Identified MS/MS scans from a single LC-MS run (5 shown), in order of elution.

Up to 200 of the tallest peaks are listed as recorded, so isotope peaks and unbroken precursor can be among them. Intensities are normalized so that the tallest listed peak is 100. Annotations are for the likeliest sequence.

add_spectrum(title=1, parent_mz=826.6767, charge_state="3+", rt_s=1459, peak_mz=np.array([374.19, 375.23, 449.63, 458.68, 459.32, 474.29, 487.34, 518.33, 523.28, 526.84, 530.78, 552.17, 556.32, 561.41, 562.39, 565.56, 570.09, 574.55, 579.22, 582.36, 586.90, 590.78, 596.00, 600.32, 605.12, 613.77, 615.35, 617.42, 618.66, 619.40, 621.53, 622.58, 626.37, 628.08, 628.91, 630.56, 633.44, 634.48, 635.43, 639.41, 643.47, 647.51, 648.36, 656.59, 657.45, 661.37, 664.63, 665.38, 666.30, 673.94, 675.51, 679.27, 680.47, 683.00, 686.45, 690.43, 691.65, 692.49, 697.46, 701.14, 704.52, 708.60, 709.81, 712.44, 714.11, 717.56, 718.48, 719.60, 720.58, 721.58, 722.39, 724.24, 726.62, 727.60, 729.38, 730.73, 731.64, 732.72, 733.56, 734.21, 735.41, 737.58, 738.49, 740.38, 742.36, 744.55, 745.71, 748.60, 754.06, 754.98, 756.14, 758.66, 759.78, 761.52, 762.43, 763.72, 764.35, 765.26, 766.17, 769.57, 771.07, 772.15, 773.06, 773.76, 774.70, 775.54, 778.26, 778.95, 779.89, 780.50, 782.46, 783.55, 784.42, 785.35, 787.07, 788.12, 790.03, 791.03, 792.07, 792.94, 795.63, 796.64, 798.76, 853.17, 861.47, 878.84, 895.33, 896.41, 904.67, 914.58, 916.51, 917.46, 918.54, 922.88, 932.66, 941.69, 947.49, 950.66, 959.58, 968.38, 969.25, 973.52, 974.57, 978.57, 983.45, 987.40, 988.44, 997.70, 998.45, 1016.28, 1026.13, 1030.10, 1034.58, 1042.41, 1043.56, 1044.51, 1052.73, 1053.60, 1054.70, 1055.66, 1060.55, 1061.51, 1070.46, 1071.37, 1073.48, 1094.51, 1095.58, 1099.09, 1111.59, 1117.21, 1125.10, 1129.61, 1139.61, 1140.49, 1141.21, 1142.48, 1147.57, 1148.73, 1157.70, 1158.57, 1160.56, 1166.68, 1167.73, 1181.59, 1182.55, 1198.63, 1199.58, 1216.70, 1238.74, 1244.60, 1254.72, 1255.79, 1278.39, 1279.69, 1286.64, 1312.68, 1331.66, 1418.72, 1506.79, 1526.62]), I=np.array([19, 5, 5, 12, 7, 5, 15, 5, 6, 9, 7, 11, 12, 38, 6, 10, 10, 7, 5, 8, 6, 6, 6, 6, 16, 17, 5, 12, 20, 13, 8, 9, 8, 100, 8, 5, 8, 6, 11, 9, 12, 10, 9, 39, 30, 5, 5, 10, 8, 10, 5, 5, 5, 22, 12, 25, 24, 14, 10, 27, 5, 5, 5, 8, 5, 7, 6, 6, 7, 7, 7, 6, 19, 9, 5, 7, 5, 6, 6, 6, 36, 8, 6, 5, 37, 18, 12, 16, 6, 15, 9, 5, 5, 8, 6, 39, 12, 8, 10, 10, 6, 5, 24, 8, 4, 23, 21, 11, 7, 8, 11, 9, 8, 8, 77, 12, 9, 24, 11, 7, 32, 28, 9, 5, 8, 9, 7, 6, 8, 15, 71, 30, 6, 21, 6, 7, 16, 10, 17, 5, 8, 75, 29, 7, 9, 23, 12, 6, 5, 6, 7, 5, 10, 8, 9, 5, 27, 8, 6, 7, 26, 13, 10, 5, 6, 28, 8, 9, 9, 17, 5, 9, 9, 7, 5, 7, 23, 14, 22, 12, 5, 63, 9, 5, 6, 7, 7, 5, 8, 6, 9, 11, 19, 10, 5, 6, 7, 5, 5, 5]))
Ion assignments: 561.41 (y5); 690.43 (y6 +E); 916.51 (y8 +PE); 973.52 (y9 +G); 1060.55 (y10 +S); 1147.57 (y11 +S); 661.37 (y13++ +SS); 748.60 (y15++ +SS); 878.84 (y18++ +SSS); 1073.48 (y22++); 1160.56 (y24++ +SS); 635.43 (b7); 983.45 (b11); 1070.46 (b12 +S); 1244.60 (b14 +SS); 1331.66 (b15 +S); 959.58 (b21++); 1052.73 (b23++ +GE); 1166.68 (b25++ +EV); 1129.61 (y11-H2O); 487.34 (y4-NH3 or y9++); 1043.56 (y10-NH3 or b23-H2O++); 1117.21 (y23++ or b24++); 562.39 (y5 13C); 917.46 (y8 13C); 974.57 (y9 13C); 1061.51 (y10 13C); 1071.37 (b12 13C); 1148.73 (y11 13C)
Top hit: TGSSSSQSSSSSSSSSSGPEEGEEVK
Confidence in the match: 99%
Modifications: none
Theoretical neutral mass: 2477.0161 Da
Share of listed intensity explained: 24%
Bonds covered: 16 of 25

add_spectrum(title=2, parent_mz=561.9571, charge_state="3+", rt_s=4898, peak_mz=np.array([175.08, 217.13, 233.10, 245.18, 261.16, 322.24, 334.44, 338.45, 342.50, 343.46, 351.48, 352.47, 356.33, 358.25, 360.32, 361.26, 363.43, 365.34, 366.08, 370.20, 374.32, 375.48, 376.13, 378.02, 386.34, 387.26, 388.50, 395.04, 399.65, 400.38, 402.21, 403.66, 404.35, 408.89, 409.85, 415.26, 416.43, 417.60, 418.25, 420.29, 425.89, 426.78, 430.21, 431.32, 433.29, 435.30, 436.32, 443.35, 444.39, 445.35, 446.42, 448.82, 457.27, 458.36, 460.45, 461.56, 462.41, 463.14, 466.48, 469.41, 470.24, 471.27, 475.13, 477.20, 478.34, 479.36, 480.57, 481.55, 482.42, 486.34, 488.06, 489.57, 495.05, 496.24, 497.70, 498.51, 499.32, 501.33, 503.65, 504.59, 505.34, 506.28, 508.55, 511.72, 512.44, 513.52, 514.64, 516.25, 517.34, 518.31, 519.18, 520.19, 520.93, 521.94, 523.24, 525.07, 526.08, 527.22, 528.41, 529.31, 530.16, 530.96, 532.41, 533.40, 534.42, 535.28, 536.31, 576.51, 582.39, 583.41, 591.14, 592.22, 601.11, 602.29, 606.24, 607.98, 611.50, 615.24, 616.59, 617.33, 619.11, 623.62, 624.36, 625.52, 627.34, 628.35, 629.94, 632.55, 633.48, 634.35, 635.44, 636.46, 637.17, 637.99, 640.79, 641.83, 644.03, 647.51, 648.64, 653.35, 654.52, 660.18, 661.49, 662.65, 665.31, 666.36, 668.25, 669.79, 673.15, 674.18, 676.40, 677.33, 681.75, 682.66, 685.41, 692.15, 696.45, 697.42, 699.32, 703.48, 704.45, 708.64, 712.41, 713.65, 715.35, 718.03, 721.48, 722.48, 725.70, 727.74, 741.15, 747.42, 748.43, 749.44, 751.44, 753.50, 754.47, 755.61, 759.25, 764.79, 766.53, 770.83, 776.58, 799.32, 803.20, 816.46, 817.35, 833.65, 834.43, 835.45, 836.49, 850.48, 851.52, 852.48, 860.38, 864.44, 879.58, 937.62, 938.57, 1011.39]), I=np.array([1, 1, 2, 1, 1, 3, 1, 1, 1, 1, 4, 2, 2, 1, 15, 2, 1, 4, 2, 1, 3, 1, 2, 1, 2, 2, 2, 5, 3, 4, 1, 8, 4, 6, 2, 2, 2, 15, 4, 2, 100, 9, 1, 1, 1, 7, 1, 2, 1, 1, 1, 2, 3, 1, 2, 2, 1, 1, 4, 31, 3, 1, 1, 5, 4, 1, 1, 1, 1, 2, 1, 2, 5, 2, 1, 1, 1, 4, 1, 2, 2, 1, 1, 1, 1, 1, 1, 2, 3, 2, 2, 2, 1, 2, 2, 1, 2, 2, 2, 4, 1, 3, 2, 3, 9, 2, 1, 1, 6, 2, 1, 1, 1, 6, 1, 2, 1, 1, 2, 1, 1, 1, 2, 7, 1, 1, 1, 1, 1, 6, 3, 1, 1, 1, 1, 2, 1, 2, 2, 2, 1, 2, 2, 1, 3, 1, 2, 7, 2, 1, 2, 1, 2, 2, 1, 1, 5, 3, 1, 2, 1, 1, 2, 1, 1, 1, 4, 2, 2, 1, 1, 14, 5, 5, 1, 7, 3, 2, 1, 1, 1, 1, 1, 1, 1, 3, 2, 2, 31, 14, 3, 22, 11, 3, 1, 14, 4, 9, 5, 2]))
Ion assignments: 322.24 (y2 +FR); 435.30 (y3 +I); 582.39 (y4 +F); 696.45 (y5 +N); 753.50 (y6 +G); 850.48 (y7 +P); 425.89 (y7++); 937.62 (y8 +S); 469.41 (y8++); 634.35 (b5); 747.42 (b6 +I); 834.43 (b7 +S); 816.46 (b7-H2O); 436.32 (y3 13C); 583.41 (y4 13C); 635.44 (b5 13C); 697.42 (y5 13C); 748.43 (b6 13C); 754.47 (y6 13C); 817.35 (b7-H2O 13C); 835.45 (b7 13C); 851.52 (y7 13C); 938.57 (y8 13C)
Top hit: SFRNEISPGNFIFR
Confidence in the match: 99%
Modifications: none
Theoretical neutral mass: 1682.8529 Da
Share of listed intensity explained: 43%
Bonds covered: 8 of 13

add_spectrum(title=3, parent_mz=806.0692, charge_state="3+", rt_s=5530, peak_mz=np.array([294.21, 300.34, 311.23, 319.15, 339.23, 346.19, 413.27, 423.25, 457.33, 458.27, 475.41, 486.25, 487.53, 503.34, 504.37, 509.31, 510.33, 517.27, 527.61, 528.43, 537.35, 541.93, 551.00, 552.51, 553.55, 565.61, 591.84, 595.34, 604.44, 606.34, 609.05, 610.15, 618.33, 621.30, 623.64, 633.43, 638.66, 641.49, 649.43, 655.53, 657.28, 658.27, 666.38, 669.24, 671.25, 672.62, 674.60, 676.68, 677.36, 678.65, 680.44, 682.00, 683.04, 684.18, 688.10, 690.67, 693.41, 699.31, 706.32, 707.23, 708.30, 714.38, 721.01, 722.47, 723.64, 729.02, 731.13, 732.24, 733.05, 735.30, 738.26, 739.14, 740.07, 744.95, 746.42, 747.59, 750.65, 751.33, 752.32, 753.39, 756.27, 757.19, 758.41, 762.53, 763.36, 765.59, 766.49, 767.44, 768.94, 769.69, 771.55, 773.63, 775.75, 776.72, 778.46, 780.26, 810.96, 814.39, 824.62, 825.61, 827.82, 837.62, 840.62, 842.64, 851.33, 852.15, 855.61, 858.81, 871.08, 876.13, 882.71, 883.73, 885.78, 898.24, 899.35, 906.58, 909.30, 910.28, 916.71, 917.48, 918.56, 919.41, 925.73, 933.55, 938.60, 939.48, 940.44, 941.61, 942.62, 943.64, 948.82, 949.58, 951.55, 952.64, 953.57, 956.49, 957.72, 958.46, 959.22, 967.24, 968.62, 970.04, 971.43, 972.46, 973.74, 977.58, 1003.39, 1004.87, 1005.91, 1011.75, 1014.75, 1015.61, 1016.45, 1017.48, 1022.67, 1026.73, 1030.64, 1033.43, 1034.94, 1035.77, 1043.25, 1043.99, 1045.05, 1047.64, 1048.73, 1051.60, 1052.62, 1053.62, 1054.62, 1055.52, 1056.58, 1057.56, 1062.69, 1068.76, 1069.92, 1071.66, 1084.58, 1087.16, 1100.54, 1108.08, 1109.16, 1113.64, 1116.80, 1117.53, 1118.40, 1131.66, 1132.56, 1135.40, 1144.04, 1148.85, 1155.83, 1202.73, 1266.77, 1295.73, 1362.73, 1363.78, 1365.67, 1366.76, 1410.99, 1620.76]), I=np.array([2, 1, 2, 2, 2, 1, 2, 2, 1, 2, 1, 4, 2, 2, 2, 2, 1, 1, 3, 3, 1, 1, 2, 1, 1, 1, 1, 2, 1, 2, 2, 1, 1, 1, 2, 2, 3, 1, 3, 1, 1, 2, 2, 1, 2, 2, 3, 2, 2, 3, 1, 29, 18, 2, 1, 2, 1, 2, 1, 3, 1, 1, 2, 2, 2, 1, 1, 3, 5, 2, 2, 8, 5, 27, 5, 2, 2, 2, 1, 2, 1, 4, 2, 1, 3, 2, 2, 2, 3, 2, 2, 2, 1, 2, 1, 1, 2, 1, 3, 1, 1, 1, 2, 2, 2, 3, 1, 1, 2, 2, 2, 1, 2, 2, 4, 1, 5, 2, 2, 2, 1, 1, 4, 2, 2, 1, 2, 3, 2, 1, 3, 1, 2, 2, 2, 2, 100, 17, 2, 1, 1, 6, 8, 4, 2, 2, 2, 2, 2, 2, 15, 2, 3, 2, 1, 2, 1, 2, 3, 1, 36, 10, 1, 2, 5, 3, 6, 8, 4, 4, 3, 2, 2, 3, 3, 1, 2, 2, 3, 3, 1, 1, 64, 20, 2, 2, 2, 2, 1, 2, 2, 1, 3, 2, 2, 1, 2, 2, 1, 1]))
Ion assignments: 294.21 (y2 +FK); 971.43 (y8); 1100.54 (y9 +E); 1362.73 (y11 +M(+15.99)D); 682.00 (y11++); 957.72 (y16++); 1014.75 (y17++ +N); 1043.25 (y18++ +G); 1116.80 (y19++ +F); 744.95 (y19+++); 941.61 (b9); 953.57 (y8-H2O); 739.14 (y19-NH3+++ or y19-H2O+++); 972.46 (y8 13C); 1363.78 (y11 13C)
Top hit: ALFGNPDILIM(+15.99)DEPTNHLDFK
Confidence in the match: 99%
Modifications: oxidation on M11
Theoretical neutral mass: 2415.1780 Da
Share of listed intensity explained: 41%
Bonds covered: 9 of 20

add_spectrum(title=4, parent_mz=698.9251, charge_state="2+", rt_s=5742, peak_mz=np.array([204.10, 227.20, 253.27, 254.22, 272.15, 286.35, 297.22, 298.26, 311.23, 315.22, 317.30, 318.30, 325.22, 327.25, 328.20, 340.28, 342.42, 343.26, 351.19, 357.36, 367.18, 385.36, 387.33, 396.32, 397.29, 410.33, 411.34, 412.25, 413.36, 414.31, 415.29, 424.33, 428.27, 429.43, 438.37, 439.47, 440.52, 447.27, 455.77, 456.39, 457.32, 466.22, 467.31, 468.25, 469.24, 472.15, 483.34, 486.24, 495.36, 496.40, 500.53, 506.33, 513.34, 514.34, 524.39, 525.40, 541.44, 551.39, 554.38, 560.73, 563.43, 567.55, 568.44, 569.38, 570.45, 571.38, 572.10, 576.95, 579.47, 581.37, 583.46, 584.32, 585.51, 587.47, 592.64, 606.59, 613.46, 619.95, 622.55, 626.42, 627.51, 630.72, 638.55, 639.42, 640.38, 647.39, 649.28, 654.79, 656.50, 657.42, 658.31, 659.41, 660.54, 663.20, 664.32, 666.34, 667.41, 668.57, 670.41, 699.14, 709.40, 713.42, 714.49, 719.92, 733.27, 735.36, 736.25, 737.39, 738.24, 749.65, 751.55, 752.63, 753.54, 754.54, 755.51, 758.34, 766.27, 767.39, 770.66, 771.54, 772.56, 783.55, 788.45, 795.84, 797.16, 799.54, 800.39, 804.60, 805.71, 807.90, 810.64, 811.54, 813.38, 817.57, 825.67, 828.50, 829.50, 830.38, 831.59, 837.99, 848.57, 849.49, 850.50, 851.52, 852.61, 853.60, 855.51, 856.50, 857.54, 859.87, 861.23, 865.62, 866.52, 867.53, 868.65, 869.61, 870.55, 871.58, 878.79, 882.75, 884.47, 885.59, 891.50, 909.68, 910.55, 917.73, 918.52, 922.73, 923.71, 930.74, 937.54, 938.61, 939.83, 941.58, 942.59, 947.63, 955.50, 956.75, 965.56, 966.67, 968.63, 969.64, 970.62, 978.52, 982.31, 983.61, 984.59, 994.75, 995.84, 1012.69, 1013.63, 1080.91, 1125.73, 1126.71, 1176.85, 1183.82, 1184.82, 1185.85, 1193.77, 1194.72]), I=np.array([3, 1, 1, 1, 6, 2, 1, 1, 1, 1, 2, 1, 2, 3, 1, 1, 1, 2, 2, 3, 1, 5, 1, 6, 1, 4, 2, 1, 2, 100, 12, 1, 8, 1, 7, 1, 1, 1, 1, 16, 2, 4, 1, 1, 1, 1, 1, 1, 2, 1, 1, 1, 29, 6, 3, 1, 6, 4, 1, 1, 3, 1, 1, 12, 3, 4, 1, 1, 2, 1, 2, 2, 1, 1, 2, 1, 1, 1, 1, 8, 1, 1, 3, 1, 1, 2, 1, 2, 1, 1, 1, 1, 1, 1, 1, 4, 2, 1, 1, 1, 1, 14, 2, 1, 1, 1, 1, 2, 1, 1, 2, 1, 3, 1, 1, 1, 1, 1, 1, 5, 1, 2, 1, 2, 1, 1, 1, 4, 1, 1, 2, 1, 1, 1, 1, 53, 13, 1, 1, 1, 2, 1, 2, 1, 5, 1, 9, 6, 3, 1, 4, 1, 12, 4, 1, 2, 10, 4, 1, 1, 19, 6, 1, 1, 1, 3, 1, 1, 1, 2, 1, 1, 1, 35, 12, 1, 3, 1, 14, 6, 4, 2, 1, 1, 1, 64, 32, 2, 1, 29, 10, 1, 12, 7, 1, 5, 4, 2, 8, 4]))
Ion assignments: 204.10 (y2 +GK); 414.31 (y4 +PI); 513.34 (y5 +V); 626.42 (y6 +L); 713.42 (y7 +S); 828.50 (y8 +D); 941.58 (y9 +I); 1012.69 (y10 +A); 1125.73 (y11 +L); 563.43 (y11++); 272.15 (b3 +TGI); 385.36 (b4 +L); 456.39 (b5 +A); 569.38 (b6 +I); 771.54 (b8 +DS); 884.47 (b9 +L); 983.61 (b10 +V); 1193.77 (b12 +PI); 396.32 (y4-H2O); 495.36 (y5-H2O); 438.37 (b5-H2O); 551.39 (b6-H2O); 666.34 (b7-H2O); 866.52 (b9-H2O); 965.56 (b10-H2O); 428.27 (a5); 541.44 (a6); 397.29 (y4-H2O 13C); 415.29 (y4 13C); 439.47 (b5-H2O 13C); 457.32 (b5 13C); 496.40 (y5-H2O 13C); 514.34 (y5 13C); 570.45 (b6 13C); 627.51 (y6 13C); 667.41 (b7-H2O 13C); 714.49 (y7 13C); 772.56 (b8 13C); 829.50 (y8 13C); 867.53 (b9-H2O 13C); 885.59 (b9 13C); 942.59 (y9 13C); 966.67 (b10-H2O 13C); 984.59 (b10 13C); 1013.63 (y10 13C); 1126.71 (y11 13C); 1194.72 (b12 13C)
Top hit: TGILAIDSLVPIGK
Confidence in the match: 99%
Modifications: none
Theoretical neutral mass: 1395.8337 Da
Share of listed intensity explained: 72%
Bonds covered: 9 of 13

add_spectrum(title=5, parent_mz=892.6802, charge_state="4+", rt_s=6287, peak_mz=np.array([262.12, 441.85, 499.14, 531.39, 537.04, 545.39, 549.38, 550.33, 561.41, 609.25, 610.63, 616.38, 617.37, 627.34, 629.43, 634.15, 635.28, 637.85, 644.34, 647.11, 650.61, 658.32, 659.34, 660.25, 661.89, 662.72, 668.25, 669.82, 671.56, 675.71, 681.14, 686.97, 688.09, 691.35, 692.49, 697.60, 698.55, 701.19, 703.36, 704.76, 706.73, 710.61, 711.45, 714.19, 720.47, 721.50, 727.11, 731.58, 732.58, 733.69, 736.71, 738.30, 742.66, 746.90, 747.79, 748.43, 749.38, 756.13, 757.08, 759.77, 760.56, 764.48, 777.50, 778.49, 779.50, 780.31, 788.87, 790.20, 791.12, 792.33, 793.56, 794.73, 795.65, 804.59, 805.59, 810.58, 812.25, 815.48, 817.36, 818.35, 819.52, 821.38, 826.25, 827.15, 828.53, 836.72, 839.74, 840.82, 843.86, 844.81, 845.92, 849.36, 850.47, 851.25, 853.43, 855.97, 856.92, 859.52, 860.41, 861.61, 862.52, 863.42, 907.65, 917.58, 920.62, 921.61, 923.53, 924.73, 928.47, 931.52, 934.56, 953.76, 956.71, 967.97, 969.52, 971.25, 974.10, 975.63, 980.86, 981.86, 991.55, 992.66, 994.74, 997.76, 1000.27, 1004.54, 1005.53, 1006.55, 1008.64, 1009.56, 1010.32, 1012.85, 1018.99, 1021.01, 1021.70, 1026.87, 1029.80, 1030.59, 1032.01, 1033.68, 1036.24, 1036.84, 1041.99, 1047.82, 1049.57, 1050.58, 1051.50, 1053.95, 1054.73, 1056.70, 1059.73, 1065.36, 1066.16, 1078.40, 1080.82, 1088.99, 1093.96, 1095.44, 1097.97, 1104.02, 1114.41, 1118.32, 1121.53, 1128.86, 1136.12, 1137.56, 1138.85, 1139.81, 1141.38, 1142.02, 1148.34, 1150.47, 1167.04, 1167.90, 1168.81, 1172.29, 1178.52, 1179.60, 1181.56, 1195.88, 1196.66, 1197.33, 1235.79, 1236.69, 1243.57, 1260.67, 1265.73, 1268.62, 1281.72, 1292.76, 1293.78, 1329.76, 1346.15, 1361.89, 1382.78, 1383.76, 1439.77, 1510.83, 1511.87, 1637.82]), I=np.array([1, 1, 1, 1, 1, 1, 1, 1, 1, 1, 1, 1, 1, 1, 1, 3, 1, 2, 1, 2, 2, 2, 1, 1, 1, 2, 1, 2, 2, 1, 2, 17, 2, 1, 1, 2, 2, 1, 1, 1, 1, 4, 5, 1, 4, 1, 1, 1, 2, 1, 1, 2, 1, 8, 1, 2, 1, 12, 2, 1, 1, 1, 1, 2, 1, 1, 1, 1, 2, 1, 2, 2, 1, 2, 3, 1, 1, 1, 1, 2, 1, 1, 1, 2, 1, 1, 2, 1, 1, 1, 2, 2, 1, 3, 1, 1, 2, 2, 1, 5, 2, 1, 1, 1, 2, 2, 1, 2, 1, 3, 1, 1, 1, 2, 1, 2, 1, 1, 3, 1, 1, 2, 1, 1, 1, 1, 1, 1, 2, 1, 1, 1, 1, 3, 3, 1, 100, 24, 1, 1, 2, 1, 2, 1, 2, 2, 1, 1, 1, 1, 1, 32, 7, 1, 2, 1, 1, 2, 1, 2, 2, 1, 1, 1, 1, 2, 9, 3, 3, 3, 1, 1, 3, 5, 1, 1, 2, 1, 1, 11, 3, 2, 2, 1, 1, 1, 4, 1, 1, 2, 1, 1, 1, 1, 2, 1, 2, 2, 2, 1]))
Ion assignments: 805.59 (y7); 980.86 (y17++); 1029.80 (y18++ +P); 686.97 (y18+++); 1065.36 (y19++ +A); 710.61 (y19+++); 1138.85 (y20++ +F); 1167.04 (y21++ +G); 1195.88 (y22++ +G); 1049.57 (b10); 1178.52 (b11 +E); 1439.77 (b14 +GGF); 720.47 (b14++); 756.13 (b15++ +A); 861.61 (b17++ +PN); 1104.02 (b21++); 746.90 (b15-H2O++); 1050.58 (b10 13C); 1179.60 (b11 13C)
Top hit: KSGFETQVGDEGGFAPNFNSHEQALDFLVDAIK
Confidence in the match: 99%
Modifications: none
Theoretical neutral mass: 3566.6954 Da
Share of listed intensity explained: 44%
Bonds covered: 10 of 32

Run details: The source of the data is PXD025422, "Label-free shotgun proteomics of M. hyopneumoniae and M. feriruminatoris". The study covers Mesomycoplasma hyopneumoniae 232 and Mycoplasma feriruminatoris. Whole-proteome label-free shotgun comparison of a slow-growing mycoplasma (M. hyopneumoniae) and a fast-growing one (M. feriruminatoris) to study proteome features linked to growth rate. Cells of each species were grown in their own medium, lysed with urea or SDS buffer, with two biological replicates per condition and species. Proteins were cut into peptides with trypsin. The fragmentation method was CID, and the measurements were made on LTQ Orbitrap Velos. Low-resolution MS/MS; allow 0.5 m/z on fragment masses.